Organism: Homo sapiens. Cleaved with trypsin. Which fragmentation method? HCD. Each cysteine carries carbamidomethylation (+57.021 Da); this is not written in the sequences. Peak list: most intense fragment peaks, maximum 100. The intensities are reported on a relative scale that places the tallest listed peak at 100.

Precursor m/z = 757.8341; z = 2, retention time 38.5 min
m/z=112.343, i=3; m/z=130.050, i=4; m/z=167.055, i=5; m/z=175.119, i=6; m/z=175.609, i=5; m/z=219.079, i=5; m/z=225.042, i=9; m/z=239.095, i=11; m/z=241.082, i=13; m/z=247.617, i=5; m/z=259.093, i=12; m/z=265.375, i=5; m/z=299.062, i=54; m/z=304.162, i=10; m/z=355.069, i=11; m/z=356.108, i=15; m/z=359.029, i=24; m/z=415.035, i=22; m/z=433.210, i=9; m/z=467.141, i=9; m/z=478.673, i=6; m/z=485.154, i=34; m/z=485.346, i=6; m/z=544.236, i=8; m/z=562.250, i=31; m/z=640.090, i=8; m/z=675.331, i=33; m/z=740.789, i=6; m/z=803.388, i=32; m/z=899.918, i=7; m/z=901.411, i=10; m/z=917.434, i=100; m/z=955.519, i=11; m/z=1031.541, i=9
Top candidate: [Gln->pyro-Glu]-QDEEINQIEEER - secure
Mods: cyclisation to pyroglutamate on the N-terminus; Molecular formula: C61H95N17O28; Theoretical neutral mass: 1513.6532 Da; Precursor error: +0.3 ppm; Explained intensity: 58%; Cleavages seen: 9 of 11; Organism: Homo sapiens; Precursor neutral mass: 1513.654 Da; Order not shown by the fragments: Q1-E3
Marked peaks: 175.119 (y1) | 241.082 (EE-H2O internal) | 259.093 (EE internal) | 304.162 (y2) | 356.108 (b3) | 433.210 (y3) | 467.141 (b4-H2O) | 485.154 (b4) | 544.236 (y4-H2O) | 562.250 (y4) | 675.331 (y5) | 803.388 (y6) | 917.434 (y7)